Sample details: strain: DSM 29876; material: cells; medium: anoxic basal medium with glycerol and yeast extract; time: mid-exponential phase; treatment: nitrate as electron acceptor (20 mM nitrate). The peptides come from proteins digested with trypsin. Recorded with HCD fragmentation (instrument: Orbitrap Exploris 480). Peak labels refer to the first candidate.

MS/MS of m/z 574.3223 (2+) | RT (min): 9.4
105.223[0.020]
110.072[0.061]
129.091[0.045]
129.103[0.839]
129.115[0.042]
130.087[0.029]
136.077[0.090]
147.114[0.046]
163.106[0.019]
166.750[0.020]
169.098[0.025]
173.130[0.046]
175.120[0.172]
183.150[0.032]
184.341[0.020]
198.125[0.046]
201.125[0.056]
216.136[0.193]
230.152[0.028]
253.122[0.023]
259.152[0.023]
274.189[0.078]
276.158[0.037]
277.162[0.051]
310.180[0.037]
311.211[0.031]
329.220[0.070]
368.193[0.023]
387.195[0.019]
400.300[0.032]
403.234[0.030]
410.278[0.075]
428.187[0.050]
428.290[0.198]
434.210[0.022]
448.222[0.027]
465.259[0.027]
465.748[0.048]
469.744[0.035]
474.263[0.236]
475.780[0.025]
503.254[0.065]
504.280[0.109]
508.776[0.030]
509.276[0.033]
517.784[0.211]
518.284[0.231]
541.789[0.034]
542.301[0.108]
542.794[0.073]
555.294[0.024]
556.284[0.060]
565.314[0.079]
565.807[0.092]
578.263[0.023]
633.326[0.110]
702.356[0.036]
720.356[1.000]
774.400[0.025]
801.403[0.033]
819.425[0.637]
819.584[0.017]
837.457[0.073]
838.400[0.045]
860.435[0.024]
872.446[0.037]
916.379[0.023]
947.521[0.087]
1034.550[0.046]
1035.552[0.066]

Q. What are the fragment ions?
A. 720.356 -> y6, 819.425 -> y7, 474.263 -> y8^2+, 518.284 -> y9^2+ isotope, 517.784 -> y9^2+, 428.290 -> b4, 216.136 -> int SK, 175.120 -> y1, 633.326 -> y5, 504.280 -> y4, 565.807 -> precursor-NH3^2+, 947.521 -> y8, 565.314 -> precursor-H2O^2+, 410.278 -> b4-H2O, 329.220 -> b3, 201.125 -> b2, 465.748 -> y8-NH3^2+, 173.130 -> a2, 1034.550 -> y9, 198.125 -> int SK-H2O, 129.115 -> imm R, 509.276 -> y9-H2O^2+ isotope, 311.211 -> b3-H2O, 508.776 -> y9-H2O^2+, 403.234 -> y3, 465.259 -> y8-H2O^2+

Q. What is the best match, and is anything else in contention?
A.
* LSKVSETLDR: 0.99

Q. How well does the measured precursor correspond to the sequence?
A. Theory gives m/z 574.3195; the error is then +4.9 ppm.

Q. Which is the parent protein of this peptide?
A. CoB--CoM heterodisulfide reductase 1 iron-sulfur subunit A (DEACI_0457, A0A8S0W1S7), residues 686 to 695.